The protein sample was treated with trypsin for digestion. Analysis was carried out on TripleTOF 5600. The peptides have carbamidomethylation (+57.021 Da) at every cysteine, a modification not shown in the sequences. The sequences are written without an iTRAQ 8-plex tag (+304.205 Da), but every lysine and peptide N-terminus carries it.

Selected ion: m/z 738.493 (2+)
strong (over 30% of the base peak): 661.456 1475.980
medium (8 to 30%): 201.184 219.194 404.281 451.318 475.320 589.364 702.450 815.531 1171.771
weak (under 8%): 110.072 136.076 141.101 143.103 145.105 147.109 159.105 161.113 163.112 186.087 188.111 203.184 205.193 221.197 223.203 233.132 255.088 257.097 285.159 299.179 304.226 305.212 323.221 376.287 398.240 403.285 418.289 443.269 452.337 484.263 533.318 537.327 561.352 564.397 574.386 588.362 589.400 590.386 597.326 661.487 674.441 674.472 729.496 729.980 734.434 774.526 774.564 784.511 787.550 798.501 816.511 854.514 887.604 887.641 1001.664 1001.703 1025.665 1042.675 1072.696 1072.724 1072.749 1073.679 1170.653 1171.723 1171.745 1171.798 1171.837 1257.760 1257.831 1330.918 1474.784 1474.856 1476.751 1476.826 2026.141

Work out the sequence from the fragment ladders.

With a charge of 2+, the precursor at m/z 738.493 amounts to 1474.971 Da as a neutral molecule.

y ladder from the C-terminus, baseline water + proton = 19.018:
y1 451.318: +432.300 = K(+304.21)
y2 564.397: +113.079 = L/I
y3 661.456: +97.059 = P
y4 774.526: +113.070 = L/I
y6 1001.664: +227.138 = a gap that fits A + R, or L/I + N, or Q + V (order open)
y7 1072.696: +71.032 = A
Step from the final y ion to the whole peptide (MH+): 403.28 = V with the terminal +304.21

b series (read from the N-terminus; start 1.007, a proton):
b1 404.281: +403.274 = V with the terminal +304.21
b2 475.320: +71.039 = A
b3 589.364: +114.044 = N
b4 702.450: +113.086 = L/I
b5 815.531: +113.081 = L/I
b7 1025.665: +210.134 = a gap that fits L/I + P (order open)
How far from the last b ion to MH+ minus water? 432.30 = K(+304.21)

It matches VANIIPLK, which is 1474.970 Da by calculation. These steps cannot tell L from I.

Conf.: 99%
Matched peaks: 451.318 [y1], 564.397 [y2], 661.456 [y3], 774.526 [y4], 887.641 [y5], 1001.664 [y6], 1072.696 [y7], 404.281 [b1], 475.320 [b2], 589.364 [b3], 702.450 [b4], 815.531 [b5], 1025.665 [b7], 798.501 [b5-17], 376.287 [a1], 729.496 [precursor-18^2], 729.980 [precursor-17^2], 1475.980 [precursor], 305.212 [cleaved tag]